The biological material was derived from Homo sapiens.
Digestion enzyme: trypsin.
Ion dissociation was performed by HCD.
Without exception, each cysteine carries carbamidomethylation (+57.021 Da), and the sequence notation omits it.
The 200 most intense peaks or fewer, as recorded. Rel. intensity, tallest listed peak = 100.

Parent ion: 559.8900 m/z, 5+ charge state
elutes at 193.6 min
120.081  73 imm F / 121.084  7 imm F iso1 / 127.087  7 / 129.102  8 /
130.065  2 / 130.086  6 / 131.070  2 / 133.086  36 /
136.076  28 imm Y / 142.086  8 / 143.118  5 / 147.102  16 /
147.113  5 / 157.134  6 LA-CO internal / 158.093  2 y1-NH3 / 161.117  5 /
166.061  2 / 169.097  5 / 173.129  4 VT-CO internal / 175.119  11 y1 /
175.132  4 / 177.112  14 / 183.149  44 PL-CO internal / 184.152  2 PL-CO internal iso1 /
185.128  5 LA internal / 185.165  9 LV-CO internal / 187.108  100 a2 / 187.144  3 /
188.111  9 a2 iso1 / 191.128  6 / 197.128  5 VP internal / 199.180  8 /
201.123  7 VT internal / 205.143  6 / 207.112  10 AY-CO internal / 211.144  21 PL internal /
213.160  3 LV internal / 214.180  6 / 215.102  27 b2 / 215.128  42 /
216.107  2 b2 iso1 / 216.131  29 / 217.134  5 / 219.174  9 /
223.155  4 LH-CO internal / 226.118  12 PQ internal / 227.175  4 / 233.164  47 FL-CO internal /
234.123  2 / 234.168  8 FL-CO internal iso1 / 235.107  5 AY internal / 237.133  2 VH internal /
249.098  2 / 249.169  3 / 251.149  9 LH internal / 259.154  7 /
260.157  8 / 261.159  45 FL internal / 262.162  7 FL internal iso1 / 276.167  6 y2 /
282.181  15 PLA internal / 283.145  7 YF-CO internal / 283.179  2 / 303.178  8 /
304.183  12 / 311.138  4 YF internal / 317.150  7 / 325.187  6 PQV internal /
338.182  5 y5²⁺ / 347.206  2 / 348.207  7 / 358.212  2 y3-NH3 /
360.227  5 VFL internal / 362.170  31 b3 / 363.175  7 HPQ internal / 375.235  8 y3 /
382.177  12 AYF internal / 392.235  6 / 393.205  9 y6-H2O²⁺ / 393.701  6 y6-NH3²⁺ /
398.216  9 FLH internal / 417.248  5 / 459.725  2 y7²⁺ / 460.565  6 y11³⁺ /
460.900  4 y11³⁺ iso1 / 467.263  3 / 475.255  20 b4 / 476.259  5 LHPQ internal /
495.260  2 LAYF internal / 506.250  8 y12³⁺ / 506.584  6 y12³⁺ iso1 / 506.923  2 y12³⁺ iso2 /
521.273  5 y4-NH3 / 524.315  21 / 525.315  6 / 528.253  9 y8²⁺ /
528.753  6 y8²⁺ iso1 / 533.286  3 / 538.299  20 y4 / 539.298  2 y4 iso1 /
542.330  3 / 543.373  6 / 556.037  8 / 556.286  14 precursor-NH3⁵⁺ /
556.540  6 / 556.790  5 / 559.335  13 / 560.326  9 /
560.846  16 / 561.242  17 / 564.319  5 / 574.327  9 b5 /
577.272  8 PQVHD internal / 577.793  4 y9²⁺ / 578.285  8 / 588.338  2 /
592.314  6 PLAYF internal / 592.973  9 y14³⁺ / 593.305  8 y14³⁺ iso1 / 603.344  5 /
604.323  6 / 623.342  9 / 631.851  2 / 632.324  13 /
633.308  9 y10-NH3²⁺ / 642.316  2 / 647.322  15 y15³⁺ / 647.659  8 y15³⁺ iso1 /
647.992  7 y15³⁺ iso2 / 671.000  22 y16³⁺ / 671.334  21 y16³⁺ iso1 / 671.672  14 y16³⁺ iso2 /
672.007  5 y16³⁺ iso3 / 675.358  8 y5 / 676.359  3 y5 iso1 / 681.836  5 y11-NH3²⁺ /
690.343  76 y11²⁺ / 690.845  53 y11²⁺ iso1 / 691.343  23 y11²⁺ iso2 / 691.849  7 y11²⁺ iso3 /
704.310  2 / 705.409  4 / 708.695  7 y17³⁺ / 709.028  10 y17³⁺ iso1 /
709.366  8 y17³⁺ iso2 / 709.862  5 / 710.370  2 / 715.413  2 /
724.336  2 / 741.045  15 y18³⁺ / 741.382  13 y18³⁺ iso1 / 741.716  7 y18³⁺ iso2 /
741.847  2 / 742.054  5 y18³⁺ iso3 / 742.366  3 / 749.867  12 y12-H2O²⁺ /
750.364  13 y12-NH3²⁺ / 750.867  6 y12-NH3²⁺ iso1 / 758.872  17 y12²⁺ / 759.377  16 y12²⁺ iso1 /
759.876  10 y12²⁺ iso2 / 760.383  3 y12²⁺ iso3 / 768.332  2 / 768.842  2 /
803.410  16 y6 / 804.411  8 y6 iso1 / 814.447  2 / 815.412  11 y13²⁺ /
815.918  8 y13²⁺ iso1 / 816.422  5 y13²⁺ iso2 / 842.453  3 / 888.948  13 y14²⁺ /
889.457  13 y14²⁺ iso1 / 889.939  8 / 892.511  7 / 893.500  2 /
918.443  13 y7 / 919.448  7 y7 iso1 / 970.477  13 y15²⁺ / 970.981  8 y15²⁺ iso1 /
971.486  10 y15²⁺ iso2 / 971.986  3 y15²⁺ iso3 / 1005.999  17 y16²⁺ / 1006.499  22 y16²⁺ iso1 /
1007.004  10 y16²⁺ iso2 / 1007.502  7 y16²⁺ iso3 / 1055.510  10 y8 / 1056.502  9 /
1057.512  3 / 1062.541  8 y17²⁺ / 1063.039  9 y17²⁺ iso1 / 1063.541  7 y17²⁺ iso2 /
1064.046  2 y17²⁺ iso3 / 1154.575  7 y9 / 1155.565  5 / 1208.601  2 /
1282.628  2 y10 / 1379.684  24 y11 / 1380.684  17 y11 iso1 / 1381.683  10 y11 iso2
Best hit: DVFLVPLAYFLHPQVHDQHYVTR picked at isotope +1
Estimated confidence: highly likely, 90%
Also possible: n/a
Molecular formula: C133H192N34O33; Matched intensity: 73%; Backbone bonds with an ion: 21 of 22; Protein match: Peroxisomal coenzyme A diphosphatase NUDT7 (NUDT7, P0C024); Location: 143-165; Order taken from the database: D1-V2